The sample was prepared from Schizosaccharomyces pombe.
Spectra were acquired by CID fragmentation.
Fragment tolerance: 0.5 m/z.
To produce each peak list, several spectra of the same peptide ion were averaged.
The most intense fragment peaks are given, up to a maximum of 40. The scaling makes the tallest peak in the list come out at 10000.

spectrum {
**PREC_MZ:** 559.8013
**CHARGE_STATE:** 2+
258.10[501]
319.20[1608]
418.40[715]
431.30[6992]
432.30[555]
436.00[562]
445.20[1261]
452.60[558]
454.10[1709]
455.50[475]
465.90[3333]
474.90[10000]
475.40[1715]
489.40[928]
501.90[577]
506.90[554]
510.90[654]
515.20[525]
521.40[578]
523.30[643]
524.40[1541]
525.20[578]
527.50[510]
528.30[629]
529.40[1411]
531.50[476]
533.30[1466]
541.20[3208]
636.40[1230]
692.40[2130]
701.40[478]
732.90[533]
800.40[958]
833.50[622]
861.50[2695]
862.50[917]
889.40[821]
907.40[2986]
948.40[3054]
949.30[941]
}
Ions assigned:
319.20: y3
418.40: y4
489.40: y5
636.40: y6
861.50: y8
431.30: y8++
948.40: y9
474.90: y9++
524.40: y10++
258.10: b3
701.40: b7
800.40: b8
465.90: y9-H2O++
862.50: y8 isotope
949.30: y9 isotope
Possible identities:
1) AVSPQFAVGSR (firm)
Monoisotopic mass: 1117.5880 Da
Intensity explained: 58%
Organism: Schizosaccharomyces pombe
Residues the ladder does not order: P4-Q5, G9-R11